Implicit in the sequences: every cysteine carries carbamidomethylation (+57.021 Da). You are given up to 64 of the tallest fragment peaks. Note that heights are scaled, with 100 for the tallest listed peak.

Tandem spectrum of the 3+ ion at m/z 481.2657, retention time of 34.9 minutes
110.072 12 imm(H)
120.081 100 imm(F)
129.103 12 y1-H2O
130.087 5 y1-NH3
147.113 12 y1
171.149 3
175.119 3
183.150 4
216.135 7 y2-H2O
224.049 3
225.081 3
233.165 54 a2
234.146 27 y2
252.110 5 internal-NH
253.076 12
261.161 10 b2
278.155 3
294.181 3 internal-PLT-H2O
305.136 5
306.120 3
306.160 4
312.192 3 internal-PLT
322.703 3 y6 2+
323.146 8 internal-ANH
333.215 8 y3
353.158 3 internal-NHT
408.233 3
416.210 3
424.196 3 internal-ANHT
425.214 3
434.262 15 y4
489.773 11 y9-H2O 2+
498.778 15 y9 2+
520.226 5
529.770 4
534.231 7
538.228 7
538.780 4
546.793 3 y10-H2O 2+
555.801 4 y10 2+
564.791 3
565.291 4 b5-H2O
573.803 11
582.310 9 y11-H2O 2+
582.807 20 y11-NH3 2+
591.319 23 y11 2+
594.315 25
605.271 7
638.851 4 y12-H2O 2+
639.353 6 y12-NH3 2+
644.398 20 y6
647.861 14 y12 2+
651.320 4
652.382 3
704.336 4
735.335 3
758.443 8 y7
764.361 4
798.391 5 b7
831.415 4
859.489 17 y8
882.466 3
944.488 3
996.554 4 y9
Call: FLANHTNPLTVSK
Confidence: 99%
Modifications: none; Formula: C65H104N18O19; Calculated monoisotopic mass: 1440.7725 Da; Precursor error: +1.9 ppm; Explained intensity: 75%; Cleavages seen: 11 of 12; Protein match: V-type proton ATPase subunit d 2 (ATP6V0D2, Q8N8Y2); Protein positions: 57-69; Neutral mass: 1440.775 Da

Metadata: Species sampled: Homo sapiens. Precursors were fragmented using HCD.